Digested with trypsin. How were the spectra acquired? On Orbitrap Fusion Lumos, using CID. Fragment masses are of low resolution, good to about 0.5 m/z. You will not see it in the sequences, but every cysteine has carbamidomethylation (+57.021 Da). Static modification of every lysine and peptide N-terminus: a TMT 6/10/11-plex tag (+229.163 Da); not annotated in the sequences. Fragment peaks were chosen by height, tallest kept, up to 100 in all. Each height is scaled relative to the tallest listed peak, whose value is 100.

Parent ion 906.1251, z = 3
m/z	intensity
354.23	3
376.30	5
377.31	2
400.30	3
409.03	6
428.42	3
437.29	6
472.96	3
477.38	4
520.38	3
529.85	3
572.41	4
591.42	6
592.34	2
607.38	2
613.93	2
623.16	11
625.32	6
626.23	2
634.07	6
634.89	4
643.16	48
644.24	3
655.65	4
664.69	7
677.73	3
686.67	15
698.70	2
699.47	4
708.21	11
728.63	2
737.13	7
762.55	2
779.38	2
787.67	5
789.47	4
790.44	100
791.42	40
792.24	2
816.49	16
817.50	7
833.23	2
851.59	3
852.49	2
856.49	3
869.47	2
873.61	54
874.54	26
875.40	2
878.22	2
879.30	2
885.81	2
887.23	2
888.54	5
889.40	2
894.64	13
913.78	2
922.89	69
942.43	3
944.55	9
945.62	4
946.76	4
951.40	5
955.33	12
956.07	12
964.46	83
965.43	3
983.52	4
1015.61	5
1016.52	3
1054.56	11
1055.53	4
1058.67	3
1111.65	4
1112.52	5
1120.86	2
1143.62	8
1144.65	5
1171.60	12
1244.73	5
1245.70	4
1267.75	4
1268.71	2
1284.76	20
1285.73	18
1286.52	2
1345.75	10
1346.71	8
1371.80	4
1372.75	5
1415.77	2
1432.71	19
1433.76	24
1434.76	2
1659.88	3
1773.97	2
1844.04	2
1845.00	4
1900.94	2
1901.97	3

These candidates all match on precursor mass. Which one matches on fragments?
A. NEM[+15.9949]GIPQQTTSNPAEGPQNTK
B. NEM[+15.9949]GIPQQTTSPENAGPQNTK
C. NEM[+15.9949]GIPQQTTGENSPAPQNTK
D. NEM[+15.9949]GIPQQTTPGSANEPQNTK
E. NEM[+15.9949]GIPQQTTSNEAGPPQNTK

Answer B: NEM[+15.9949]GIPQQTTSPENAGPQNTK.

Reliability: very high, 99%
Assigned peaks: 376.30 = y1, 377.31 = y1 isotope, 437.29 = y6++, 472.96 = y7++, 477.38 = y2, 529.85 = y8++, 591.42 = y3, 623.16 = b9++, 643.16 = y10++, 686.67 = y11++, 708.21 = b11-H2O++, 737.13 = y12++, 787.67 = y13++, 790.44 = b5, 791.42 = b5 isotope, 816.49 = y5, 817.50 = y5 isotope, 851.59 = y14++, 856.49 = y6-NH3, 869.47 = b6-H2O, 873.61 = y6, 874.54 = y6 isotope, 922.89 = b15++, 944.55 = y7, 945.62 = y7 isotope, 955.33 = y16-H2O++ or y16-NH3++, 964.46 = y16++, 1015.61 = b7, 1016.52 = b7 isotope, 1054.56 = b18-H2O++, 1058.67 = y8, 1143.62 = b8, 1144.65 = b8 isotope, 1244.73 = b9, 1245.70 = b9 isotope, 1284.76 = y10, 1285.73 = y10 isotope, 1345.75 = b10, 1346.71 = b10 isotope, 1371.80 = y11, 1432.71 = b11, 1844.04 = b15, 1900.94 = b16, 1901.97 = b16 isotope